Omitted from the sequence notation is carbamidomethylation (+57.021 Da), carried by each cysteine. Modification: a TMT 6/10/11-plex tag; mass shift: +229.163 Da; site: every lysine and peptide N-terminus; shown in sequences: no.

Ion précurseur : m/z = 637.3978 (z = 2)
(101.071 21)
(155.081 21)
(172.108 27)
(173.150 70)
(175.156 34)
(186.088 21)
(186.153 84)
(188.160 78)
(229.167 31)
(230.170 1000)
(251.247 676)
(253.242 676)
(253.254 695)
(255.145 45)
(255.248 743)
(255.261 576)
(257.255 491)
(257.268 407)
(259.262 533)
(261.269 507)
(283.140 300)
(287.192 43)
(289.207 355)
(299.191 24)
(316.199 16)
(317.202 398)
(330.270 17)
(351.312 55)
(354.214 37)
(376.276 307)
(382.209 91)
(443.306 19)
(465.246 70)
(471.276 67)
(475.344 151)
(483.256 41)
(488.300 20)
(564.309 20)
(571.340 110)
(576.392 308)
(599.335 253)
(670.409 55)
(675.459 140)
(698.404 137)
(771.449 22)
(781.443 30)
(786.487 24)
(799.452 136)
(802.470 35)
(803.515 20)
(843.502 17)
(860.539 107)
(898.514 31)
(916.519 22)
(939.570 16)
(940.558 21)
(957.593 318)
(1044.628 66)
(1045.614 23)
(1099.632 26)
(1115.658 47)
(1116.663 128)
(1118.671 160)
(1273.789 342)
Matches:
1) SPGQVTVK [99%]
Elemental formula: C51[13C]8H102N12[15N]2O16
Monoisotopic mass: 1272.7807 Da
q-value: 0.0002
Stretches of unproven order: none
Identified fragments:
(101.071 21) "immonium Q"
(155.081 21) "unassigned"
(172.108 27) "unassigned"
(173.150 70) "unassigned"
(175.156 34) "unassigned"
(186.088 21) "unassigned"
(186.153 84) "unassigned"
(188.160 78) "unassigned"
(229.167 31) "unassigned"
(230.170 1000) "tag ion"
(251.247 676) "unassigned"
(253.242 676) "unassigned"
(253.254 695) "unassigned"
(255.145 45) "unassigned"
(255.248 743) "unassigned"
(255.261 576) "unassigned"
(257.255 491) "unassigned"
(257.268 407) "unassigned"
(259.262 533) "unassigned"
(261.269 507) "unassigned"
(283.140 300) "int PGQ"
(287.192 43) "unassigned"
(289.207 355) "a1"
(299.191 24) "unassigned"
(316.199 16) "unassigned"
(317.202 398) "b1"
(330.270 17) "unassigned"
(351.312 55) "unassigned"
(354.214 37) "unassigned"
(376.276 307) "y1"
(382.209 91) "int PGQV"
(443.306 19) "unassigned"
(465.246 70) "unassigned"
(471.276 67) "b3"
(475.344 151) "y2"
(483.256 41) "int PGQVT"
(488.300 20) "unassigned"
(564.309 20) "unassigned"
(571.340 110) "a4"
(576.392 308) "y3"
(599.335 253) "b4"
(670.409 55) "a5"
(675.459 140) "y4"
(698.404 137) "b5"
(771.449 22) "unassigned"
(781.443 30) "b6-H2O"
(786.487 24) "y5-NH3"
(799.452 136) "b6"
(802.470 35) "unassigned"
(803.515 20) "y5"
(843.502 17) "unassigned"
(860.539 107) "y6"
(898.514 31) "b7"
(916.519 22) "unassigned"
(939.570 16) "unassigned"
(940.558 21) "y7-NH3"
(957.593 318) "y7"
(1044.628 66) "unassigned"
(1045.614 23) "unassigned"
(1099.632 26) "unassigned"
(1115.658 47) "unassigned"
(1116.663 128) "unassigned"
(1118.671 160) "unassigned"
(1273.789 342) "precursor"

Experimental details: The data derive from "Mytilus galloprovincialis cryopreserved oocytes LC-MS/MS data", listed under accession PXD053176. In terms of species, the sample is from Mytilus galloprovincialis. The sample: material: oocytes; multiplexed conditions: seawater control, DMSO 1.5 M, ethylene glycol 1.5 M, each cryoprotectant with flash freezing or monitored slow freezing; fraction: 6. Proteins were digested with trypsin. Acquisition was done on LTQ Orbitrap Elite.